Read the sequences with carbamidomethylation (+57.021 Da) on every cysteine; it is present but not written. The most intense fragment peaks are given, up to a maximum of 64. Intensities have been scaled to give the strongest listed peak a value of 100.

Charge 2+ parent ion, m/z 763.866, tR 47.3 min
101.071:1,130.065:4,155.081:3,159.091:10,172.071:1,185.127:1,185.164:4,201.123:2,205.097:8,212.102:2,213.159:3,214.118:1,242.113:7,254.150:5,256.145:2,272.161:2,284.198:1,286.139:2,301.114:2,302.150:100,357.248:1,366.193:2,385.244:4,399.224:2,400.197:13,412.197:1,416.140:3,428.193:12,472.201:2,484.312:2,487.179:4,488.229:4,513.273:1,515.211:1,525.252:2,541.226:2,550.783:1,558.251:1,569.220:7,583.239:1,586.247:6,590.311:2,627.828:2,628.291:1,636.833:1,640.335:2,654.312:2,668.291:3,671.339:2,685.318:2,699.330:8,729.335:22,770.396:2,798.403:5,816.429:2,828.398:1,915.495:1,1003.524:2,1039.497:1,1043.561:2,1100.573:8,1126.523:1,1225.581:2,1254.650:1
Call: IVNGEDAVPGSWPW (prob. 99%)
Modifications: none
Elemental formula: C71H99N17O21
Calculated mass: 1525.7201 Da
Explained intensity: 67%
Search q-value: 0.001
Observed mass: 1525.717 Da
Order taken from the database: I1-V2, N3-D6, P9-S11
Fragment assignments:
mz,ion
155.081,int PG
159.091,imm W
172.071,int NG
185.164,a2
205.097,y1
213.159,b2
214.118,int VN
242.113,int PGS
254.150,int VPG
286.139,int DAV
301.114,int NGE
302.150,y2
416.140,int NGED
428.193,int PGSW
488.229,y3
628.291,b6
671.339,a7
699.330,b7
729.335,y6
798.403,b8
828.398,y7
1039.497,b11
1225.581,b12

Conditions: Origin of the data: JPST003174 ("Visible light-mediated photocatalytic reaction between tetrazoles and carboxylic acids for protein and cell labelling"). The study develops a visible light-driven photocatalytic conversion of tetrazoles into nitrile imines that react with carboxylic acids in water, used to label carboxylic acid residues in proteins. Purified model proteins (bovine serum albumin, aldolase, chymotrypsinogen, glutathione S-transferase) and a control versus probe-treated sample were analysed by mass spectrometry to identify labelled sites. Experimental condition: material: chymotrypsinogen protein. The digesting enzyme was trypsin. Tandem mass spectra were obtained by HCD.